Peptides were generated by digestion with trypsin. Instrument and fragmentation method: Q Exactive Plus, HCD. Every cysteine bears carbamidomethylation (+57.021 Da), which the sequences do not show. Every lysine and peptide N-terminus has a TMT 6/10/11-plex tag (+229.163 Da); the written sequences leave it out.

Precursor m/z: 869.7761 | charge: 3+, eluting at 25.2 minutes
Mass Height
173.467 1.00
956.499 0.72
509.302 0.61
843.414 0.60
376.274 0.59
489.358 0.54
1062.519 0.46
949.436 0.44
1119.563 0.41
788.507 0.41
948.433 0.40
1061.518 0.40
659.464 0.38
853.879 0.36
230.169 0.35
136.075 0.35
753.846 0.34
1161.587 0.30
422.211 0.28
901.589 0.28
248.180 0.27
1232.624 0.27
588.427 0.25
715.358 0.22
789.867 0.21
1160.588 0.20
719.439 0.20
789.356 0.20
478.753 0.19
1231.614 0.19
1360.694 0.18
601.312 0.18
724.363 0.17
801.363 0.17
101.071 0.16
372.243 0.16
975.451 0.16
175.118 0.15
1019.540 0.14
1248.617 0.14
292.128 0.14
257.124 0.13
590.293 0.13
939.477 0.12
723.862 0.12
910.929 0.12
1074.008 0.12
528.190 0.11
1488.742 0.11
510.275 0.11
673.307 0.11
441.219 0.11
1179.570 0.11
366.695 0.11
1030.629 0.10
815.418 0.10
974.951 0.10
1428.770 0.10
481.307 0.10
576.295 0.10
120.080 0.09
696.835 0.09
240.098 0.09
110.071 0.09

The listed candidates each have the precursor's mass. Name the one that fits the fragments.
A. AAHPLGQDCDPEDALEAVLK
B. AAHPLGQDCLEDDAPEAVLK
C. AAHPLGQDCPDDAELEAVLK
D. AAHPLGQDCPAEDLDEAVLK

C = AAHPLGQDCPDDAELEAVLK. Matching b and y ions: 16 for A, 14 for B, 19 for C and 14 for D.

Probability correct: 0.90
Ion assignments:
101.071,imm(Q)
110.071,imm(H)
230.169,tag ion
372.243,b2
376.274,y1
481.307,a3
489.358,y2
509.302,b3
510.275,b8++
528.190,int PDDAE
588.427,y3
590.293,b9++
659.464,y4
719.439,b5
753.846,b12++
788.507,y5
789.356,b13++
843.414,y13-H2O++
853.879,b14++
901.589,y6
974.951,b16++
975.451,b16++ M+1
1019.540,b8
1030.629,y7
1179.570,b9
1428.770,y11